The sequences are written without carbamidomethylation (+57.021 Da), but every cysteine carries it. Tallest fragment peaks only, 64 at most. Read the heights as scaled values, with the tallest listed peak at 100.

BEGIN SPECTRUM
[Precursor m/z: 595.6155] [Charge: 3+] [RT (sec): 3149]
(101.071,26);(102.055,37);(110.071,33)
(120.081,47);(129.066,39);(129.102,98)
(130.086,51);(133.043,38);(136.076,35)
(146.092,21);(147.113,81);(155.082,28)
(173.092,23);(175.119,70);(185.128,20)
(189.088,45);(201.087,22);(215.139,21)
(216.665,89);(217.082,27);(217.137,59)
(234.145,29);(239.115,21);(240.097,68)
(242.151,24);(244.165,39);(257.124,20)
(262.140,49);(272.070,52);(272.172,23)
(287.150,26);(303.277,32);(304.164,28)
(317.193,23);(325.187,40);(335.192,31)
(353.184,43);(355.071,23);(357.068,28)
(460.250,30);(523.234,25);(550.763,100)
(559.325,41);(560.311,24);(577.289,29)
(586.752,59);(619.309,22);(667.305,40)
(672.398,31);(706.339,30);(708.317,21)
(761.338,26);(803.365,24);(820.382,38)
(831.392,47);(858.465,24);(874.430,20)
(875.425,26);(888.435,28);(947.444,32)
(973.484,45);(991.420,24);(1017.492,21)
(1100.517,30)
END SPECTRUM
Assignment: QQIAEDPELTHSSSN(deam)K - 99%
Modifications: deamidation on N15 | Monoisotopic mass: 1783.8224 Da | Precursor error: +1.3 ppm | Bonds covered: 8 of 15 | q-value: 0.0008 | Species: Homo sapiens | Neutral mass: 1783.825 Da | Residues the ladder does not order: A4-D6, P7-E8, T10-H11
Fragment assignments: {"550.763": "y(10)^2", "129.102": "y(1)-H2O", "147.113": "y(1)", "240.097": "b(2)-NH3", "130.086": "y(1)-NH3", "262.140": "y(2)", "353.184": "b(3)-NH3", "667.305": "b(6)-H2O", "820.382": "y(15)-NH3^2", "102.055": "imm E", "110.071": "imm H", "1100.517": "y(10)", "101.071": "a(1)", "761.338": "y(7)", "523.234": "y(5)", "708.317": "y(13)^2", "239.115": "b(2)-H2O", "257.124": "b(2)", "874.430": "y(8)"}

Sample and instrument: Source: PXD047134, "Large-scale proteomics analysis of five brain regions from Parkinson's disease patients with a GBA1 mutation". The sample was taken from Homo sapiens. Recorded for this sample: material: brain tissue; clinical group: control. The proteins had been digested by trypsin. Acquisition details: instrument Q Exactive HF, fragmentation HCD.